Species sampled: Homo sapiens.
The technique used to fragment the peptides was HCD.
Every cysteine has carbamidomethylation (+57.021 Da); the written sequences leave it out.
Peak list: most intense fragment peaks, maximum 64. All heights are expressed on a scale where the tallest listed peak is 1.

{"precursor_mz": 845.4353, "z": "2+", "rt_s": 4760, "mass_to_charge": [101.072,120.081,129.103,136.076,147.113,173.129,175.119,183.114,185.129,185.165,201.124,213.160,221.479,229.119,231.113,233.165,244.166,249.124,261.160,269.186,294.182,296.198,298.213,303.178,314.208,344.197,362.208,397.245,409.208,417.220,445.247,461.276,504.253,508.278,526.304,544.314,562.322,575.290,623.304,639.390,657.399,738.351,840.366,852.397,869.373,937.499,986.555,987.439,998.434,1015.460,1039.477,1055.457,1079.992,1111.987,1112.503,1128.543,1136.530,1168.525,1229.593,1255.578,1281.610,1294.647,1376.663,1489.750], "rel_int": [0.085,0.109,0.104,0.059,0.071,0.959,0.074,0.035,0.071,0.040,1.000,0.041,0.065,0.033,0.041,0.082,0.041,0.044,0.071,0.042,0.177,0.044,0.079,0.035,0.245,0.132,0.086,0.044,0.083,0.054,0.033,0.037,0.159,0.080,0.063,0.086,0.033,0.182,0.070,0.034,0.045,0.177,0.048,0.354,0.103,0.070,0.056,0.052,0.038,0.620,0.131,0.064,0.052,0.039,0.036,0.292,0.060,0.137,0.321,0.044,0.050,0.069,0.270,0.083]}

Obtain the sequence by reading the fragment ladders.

At charge 2+, a precursor m/z of 845.4353 gives a neutral mass of 1688.856 Da.

y series, reading in from the C-terminus, initial value water plus a proton (19.018):
y1 175.119: +156.101 = R
y2 303.178: +128.059 = Q
y3 417.220: +114.042 = N
y4 504.253: +87.033 = S
y5 575.290: +71.037 = A
y6 738.351: +163.061 = Y
y7 852.397: +114.046 = N
y8 1015.460: +163.063 = Y
y9 1128.543: +113.083 = L/I
y10 1229.593: +101.050 = T
y11 1376.663: +147.070 = F
y12 1489.750: +113.087 = L/I
From the end of the y ladder to the whole peptide (MH+): 200.11 = a gap that could be L/I + S, or T + V

b series, N-terminal end first, starting from the mass of a proton (1.007):
b2 201.124: +200.117 = a gap that could be L/I + S, or T + V
b3 314.208: +113.084 = L/I
b4 461.276: +147.068 = F
b5 562.322: +101.046 = T

What the steps support is <200.117>LFTLYNYASNQR; they leave the rest open. Mass does not tell L from I, so L stands for either.

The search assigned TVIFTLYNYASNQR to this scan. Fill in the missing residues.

Gap 200.117 -> TV (200.116)
The peptide's calculated mass is 1688.852 Da.

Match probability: 99%
Matched peaks: imm Q 101.072, imm F 120.081, imm Y 136.076, a2+ 173.129, y1+ 175.119, b2-H2O+ 183.114, internal VI-CO 185.165, b2+ 201.124, internal VI 213.160, internal FT-H2O 231.113, internal IF-CO 233.165, internal FT 249.124, internal IF 261.160, b3-H2O+ 296.198, y2+ 303.178, b3+ 314.208, internal IFT-H2O 344.197, internal IFT 362.208, y3+ 417.220, b4+ 461.276, y4+ 504.253, b5-H2O+ 544.314, b5+ 562.322, y5+ 575.290, b6-H2O+ 657.399, y6+ 738.351, y7+ 852.397, y8-NH3+ 998.434, y8+ 1015.460, y9+ 1128.543, y10+ 1229.593, y11+ 1376.663, y12+ 1489.750
Looks chimeric with: TVLSANADHM(+15.99)AQIEGLMDDVDFK (3+, m/z 846.06): y1+ 147.113, y2+ 294.182, y3+ 409.208, y4+ 508.278, y5+ 623.304, y7+ 869.373, y9+ 1039.477, y10+ 1168.525, b12+ 1255.578, y11+ 1281.610